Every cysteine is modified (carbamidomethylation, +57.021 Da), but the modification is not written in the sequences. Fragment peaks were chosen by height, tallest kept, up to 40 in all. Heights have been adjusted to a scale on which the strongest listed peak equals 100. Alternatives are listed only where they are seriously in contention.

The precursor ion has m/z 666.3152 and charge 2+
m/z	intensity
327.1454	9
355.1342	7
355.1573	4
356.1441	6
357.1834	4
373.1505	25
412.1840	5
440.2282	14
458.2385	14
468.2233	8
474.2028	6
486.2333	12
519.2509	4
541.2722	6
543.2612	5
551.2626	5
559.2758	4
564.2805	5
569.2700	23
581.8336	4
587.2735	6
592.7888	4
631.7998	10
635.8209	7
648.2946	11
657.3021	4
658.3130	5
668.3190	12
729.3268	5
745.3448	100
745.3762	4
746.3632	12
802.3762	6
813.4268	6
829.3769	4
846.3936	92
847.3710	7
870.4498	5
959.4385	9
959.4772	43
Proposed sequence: EGWITPEQESR (99%)
Modified residues: none
Calculated mass: 1330.6153 Da
Mass error: +0.4 ppm
Share of listed intensity explained: 67%
Bond coverage: 5 of 10
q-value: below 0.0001
Protein match: Multimodular transpeptidase-transglycosylase PbpC (pbpC, A0A0H3CES2)
Location: 317-327
Precursor neutral mass: 1330.616 Da
What each peak is: internal-PEQ at 355.1573; b3 at 373.1505; a4 at 458.2385; b4-H2O at 468.2233; b4 at 486.2333; y4 at 519.2509; y9-H2O^2 at 564.2805; b5-H2O at 569.2700; y10-H2O^2 at 592.7888; y5 at 648.2946; parent-H2O^2 at 657.3021; y6 at 745.3448; y7 at 846.3936; y8 at 959.4772

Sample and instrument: Origin (species): Caulobacter vibrioides NA1000. Experimental condition: strain: NA1000; medium: PYE. The protease here was trypsin. Spectrometer: timsTOF Pro.